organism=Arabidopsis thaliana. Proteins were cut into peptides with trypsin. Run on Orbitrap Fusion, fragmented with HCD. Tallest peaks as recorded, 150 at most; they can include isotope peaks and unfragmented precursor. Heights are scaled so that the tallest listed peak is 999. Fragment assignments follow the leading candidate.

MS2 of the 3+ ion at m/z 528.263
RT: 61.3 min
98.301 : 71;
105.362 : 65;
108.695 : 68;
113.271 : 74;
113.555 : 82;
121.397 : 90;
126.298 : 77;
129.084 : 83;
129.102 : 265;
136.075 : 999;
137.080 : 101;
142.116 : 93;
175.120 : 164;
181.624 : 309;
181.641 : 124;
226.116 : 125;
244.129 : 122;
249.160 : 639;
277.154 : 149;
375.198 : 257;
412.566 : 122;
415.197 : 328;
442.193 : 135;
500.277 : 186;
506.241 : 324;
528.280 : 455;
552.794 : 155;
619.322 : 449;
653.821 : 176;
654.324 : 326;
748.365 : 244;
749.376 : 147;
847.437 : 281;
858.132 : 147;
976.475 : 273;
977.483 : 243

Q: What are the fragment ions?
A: y1 +R at 175.120 | y3 +AE at 375.198 | y4 +M at 506.241 | y5 +L at 619.322 | y6 +E at 748.365 | y7 +V at 847.437 | y8 +E at 976.475 | y9++ +K at 552.794 | y11++ +SD at 653.821 | b2 +YL at 277.154 | a2 at 249.160 | int DK at 244.129 | imm(Y) at 136.075 | imm(Y) isotope at 137.080 | y8 isotope at 977.483

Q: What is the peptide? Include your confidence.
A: YLSDKEVELMAER (prob. 99%)

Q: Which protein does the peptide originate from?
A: Phosphoethanolamine N-methyltransferase 2 (NMT2, Q944H0), residues 131 to 143; it is shared, with other genes numbering 4.

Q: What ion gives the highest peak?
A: The peak at m/z 136.075 belongs to imm(Y), i.e. the immonium ion of tyrosine.

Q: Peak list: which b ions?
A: b2.

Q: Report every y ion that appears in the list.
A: y1, y3, y4, y5, y6, y7, y8, y9 and y11.